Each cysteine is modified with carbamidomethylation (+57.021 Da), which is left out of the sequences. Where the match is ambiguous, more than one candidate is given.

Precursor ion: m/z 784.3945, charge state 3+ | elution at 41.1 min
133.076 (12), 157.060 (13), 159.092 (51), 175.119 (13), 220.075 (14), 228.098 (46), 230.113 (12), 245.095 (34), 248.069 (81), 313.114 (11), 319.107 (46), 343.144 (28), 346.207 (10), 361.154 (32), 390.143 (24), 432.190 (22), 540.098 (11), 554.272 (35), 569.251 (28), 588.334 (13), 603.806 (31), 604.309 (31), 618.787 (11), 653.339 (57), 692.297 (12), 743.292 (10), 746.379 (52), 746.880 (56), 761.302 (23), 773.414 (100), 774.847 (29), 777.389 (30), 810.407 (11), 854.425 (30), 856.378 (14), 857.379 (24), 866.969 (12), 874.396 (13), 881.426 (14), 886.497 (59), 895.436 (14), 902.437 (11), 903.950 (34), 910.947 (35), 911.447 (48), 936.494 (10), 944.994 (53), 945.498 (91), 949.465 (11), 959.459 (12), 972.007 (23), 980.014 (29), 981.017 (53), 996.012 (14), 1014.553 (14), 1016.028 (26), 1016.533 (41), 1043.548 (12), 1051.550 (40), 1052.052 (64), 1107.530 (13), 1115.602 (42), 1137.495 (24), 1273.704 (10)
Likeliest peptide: CSLALPHDENVTQLGQELAQK, very high
Modifications: only the fixed ones
Formula: C99H163N29O35S
Monoisotopic mass: 2350.1587 Da
Error: +1.3 ppm
Bonds covered: 11 of 20
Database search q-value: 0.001
Order taken from the database: C1-S2, P6-N10, G15-Q16, E17-L18, A19-K21
Interpreted peaks:
220.08 → a2
248.07 → b2
343.14 → b3-H2O
346.21 → y3
361.15 → b3
432.19 → b4
569.25 → b10²⁺
588.33 → y5
618.79 → b11²⁺
692.30 → int. PHDENV
773.41 → y7
886.50 → y8
895.44 → y16-NH3²⁺
903.95 → y16²⁺
996.01 → y18²⁺
1014.55 → y9
1043.55 → y19-H2O²⁺
1115.60 → y10
1137.50 → b10

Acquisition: Protein digestion was performed with trypsin. Run on Orbitrap Fusion Lumos, fragmented with HCD.